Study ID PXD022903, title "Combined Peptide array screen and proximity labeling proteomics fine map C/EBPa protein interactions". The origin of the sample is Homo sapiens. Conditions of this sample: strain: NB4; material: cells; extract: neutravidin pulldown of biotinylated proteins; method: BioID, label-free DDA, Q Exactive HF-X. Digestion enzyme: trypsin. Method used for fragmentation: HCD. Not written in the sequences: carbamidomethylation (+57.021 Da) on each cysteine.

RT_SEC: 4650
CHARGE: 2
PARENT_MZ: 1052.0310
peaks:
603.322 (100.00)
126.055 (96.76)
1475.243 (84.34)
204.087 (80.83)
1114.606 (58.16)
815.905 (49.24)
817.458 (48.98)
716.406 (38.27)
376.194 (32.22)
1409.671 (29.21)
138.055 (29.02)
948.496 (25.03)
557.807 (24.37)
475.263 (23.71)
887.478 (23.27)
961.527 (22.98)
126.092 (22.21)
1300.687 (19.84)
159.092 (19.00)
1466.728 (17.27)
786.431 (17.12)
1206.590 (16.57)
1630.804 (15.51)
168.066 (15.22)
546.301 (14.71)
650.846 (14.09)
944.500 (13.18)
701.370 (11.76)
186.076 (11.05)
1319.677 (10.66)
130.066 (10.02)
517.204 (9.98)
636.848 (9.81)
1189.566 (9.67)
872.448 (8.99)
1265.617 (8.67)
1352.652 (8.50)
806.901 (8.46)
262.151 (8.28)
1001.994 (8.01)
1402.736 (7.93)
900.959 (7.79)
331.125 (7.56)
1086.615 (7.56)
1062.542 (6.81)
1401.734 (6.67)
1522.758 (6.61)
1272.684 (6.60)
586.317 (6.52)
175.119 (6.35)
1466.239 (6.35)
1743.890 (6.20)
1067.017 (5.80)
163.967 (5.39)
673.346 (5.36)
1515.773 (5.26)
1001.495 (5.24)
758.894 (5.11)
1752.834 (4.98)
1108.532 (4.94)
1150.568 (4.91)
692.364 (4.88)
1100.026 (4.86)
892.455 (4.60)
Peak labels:
| m/z | ion |
|---|---|
| 175.12 | y1 |
| 262.15 | y2 |
| 1409.67 | y13 |
| 1522.76 | y14 |
| 944.50 | b8 |
| 1114.61 | b10 |
| 557.81 | b10++ |
| 1300.69 | b12 |
| 650.85 | b12++ |
| 1086.62 | a10 |
| 1272.68 | a12 |
Candidates:
1. RISHSLYSGIEGLDESPSR, probability 75%
2. VSGEQSLTWGLGGPSQSQKR picked at isotope +1, probability 10%
3. something else, probability 15%
Measured neutral mass: 2102.047 Da